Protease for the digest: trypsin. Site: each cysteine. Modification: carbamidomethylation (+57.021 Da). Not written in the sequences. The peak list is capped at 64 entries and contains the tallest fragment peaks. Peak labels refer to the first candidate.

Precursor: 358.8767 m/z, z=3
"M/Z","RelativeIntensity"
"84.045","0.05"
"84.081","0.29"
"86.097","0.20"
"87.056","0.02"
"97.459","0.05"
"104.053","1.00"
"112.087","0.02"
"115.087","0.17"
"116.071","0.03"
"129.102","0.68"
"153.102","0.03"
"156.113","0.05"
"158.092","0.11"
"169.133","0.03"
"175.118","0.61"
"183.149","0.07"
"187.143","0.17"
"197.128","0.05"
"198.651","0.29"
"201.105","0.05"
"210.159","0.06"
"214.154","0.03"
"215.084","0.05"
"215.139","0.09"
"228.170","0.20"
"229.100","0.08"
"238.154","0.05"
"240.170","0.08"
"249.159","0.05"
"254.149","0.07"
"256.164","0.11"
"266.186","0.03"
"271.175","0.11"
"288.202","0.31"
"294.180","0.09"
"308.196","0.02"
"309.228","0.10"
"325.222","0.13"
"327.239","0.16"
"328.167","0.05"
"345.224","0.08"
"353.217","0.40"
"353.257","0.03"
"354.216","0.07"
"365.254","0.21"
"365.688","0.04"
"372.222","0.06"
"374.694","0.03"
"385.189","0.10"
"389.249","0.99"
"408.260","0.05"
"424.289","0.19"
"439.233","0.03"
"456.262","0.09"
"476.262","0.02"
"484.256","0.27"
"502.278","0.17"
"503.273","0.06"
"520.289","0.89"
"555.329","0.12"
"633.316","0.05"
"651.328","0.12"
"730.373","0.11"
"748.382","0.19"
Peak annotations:
175.118  y(1)
288.202  y(2)
389.249  y(3)
520.289  y(4)
651.328  y(5)
748.382  y(6)
374.694  y(6) 2+
228.170  b(2)
327.239  b(3)
424.289  b(4)
555.329  b(5)
158.092  y(1)-NH3
271.175  y(2)-NH3
372.222  y(3)-NH3
502.278  y(4)-H2O
633.316  y(5)-H2O
730.373  y(6)-H2O
365.688  y(6)-H2O 2+
210.159  b(2)-H2O
309.228  b(3)-H2O
169.133  int. VP-CO
187.143  int. TL-CO
197.128  int. VP
201.105  int. PM-CO
215.139  int. TL
229.100  int. PM
325.222  int. KVP
328.167  int. VPM
456.262  int. KVPM
84.081  immonium K-NH3
86.097  immonium L/I
104.053  immonium M
112.087  immonium R-NH3
Leading candidate: VKVPMMTLR
Match confidence: confident
Other candidates: nothing close
Chemical formula: C47H87N13O11S2 | Calculated mass: 1073.6089 Da | Mass error: -0.6 ppm | Share of listed intensity explained: 67% | Bonds covered: 7 of 8 | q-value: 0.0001 | Neutral mass: 1073.608 Da | Order not shown by the fragments: V1-K2